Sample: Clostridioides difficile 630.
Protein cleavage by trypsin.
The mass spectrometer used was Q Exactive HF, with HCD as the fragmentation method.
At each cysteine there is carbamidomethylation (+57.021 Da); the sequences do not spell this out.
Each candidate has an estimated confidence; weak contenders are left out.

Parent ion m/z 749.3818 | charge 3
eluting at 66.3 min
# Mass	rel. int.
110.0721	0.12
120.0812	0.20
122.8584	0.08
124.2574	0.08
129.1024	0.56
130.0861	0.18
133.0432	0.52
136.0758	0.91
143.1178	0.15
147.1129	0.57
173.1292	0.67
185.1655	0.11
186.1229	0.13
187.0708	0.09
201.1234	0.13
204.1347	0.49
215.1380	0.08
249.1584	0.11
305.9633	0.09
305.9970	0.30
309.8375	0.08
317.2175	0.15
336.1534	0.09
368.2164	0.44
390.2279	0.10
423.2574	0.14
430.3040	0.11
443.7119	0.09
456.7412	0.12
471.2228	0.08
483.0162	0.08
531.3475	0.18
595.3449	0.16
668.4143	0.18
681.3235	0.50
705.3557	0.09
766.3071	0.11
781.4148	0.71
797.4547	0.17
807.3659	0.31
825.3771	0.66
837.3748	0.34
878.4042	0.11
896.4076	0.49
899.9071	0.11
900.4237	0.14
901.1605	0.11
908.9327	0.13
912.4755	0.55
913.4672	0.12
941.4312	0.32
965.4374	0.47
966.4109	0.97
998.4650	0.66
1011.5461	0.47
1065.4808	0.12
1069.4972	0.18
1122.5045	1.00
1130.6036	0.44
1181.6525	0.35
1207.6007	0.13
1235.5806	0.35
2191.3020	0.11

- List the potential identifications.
  SLDSRYDEVGLVDEHTILGK (99%)

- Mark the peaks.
  110.0721 Imm-H, 129.1024 y(1)-H2O, 130.0861 y(1)-NH3, 136.0758 Imm-Y, 147.1129 y(1), 173.1292 a(2), 186.1229 y(2)-H2O, 201.1234 b(2), 204.1347 y(2), 215.1380 TI internal, 317.2175 y(3), 390.2279 y(7)-H2O++, 430.3040 y(4), 456.7412 y(8)++, 531.3475 y(5), 668.4143 y(6), 797.4547 y(7), 837.3748 b(7), 899.9071 b(16)-H2O++, 900.4237 b(16)-NH3++, 908.9327 b(16)++, 912.4755 y(8), 913.4672 y(16)-H2O++, 966.4109 b(8), 1011.5461 y(9), 1065.4808 b(9), 1122.5045 b(10), 1181.6525 y(11), 1207.6007 a(11), 1235.5806 b(11)

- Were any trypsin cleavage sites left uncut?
  After R5; 1 in total.

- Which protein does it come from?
  Signal peptidase I (sip2, Q188Z9), residues 144 to 163.